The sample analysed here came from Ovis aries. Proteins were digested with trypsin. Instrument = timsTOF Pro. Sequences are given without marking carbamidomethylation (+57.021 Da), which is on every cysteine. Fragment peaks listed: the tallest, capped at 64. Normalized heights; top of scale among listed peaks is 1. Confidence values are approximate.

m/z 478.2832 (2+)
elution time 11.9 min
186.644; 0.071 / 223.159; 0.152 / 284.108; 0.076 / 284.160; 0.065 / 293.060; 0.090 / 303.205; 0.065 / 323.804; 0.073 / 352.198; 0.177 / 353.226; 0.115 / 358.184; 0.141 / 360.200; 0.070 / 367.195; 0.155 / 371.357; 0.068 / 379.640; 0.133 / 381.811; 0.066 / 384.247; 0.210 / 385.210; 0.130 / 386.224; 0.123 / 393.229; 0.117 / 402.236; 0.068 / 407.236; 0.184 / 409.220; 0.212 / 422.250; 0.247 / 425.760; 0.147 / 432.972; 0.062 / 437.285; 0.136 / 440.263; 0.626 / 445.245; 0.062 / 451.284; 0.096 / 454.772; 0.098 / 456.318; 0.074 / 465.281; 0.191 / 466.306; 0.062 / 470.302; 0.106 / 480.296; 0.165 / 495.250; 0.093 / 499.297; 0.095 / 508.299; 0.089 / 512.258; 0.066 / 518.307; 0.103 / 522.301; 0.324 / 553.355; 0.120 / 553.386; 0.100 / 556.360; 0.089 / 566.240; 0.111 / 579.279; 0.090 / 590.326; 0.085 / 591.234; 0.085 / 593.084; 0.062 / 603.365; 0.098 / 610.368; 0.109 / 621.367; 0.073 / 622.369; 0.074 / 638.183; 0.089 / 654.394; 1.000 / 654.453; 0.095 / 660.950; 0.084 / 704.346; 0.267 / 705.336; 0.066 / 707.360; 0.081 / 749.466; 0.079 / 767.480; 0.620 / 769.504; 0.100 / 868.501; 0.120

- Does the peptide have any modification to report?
  None.

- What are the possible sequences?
  STLTIHGVK
Confidence: near certain, 99%

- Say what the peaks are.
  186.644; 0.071 [n/a] / 223.159; 0.152 [n/a] / 284.108; 0.076 [n/a] / 284.160; 0.065 [b3-H2O] / 293.060; 0.090 [n/a] / 303.205; 0.065 [y3] / 323.804; 0.073 [n/a] / 352.198; 0.177 [int TIH] / 353.226; 0.115 [n/a] / 358.184; 0.141 [n/a] / 360.200; 0.070 [n/a] / 367.195; 0.155 [n/a] / 371.357; 0.068 [n/a] / 379.640; 0.133 [n/a] / 381.811; 0.066 [n/a] / 384.247; 0.210 [y7²⁺] / 385.210; 0.130 [b4-H2O] / 386.224; 0.123 [n/a] / 393.229; 0.117 [n/a] / 402.236; 0.068 [n/a] / 407.236; 0.184 [n/a] / 409.220; 0.212 [int TIHG] / 422.250; 0.247 [y4-H2O] / 425.760; 0.147 [y8-H2O²⁺] / 432.972; 0.062 [n/a] / 437.285; 0.136 [n/a] / 440.263; 0.626 [y4] / 445.245; 0.062 [n/a] / 451.284; 0.096 [n/a] / 454.772; 0.098 [n/a] / 456.318; 0.074 [n/a] / 465.281; 0.191 [int LTIH] / 466.306; 0.062 [n/a] / 470.302; 0.106 [n/a] / 480.296; 0.165 [n/a] / 495.250; 0.093 [n/a] / 499.297; 0.095 [n/a] / 508.299; 0.089 [n/a] / 512.258; 0.066 [n/a] / 518.307; 0.103 [n/a] / 522.301; 0.324 [n/a] / 553.355; 0.120 [y5] / 553.386; 0.100 [n/a] / 556.360; 0.089 [n/a] / 566.240; 0.111 [n/a] / 579.279; 0.090 [n/a] / 590.326; 0.085 [n/a] / 591.234; 0.085 [n/a] / 593.084; 0.062 [n/a] / 603.365; 0.098 [n/a] / 610.368; 0.109 [n/a] / 621.367; 0.073 [n/a] / 622.369; 0.074 [n/a] / 638.183; 0.089 [n/a] / 654.394; 1.000 [y6] / 654.453; 0.095 [n/a] / 660.950; 0.084 [n/a] / 704.346; 0.267 [n/a] / 705.336; 0.066 [n/a] / 707.360; 0.081 [n/a] / 749.466; 0.079 [y7-H2O] / 767.480; 0.620 [y7] / 769.504; 0.100 [n/a] / 868.501; 0.120 [n/a]

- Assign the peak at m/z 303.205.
  m/z 303.205 is assigned as y3, that is, the last 3 residues (GVK), charge 1+.

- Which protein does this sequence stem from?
  Heparan sulfate proteoglycan 2 (HSPG2, A0AC11C1J8), residues 480 to 488 (other genes whose proteins hold it: 1).

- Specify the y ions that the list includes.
  y3, y4, y5, y6 and y7.

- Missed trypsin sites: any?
  No, none.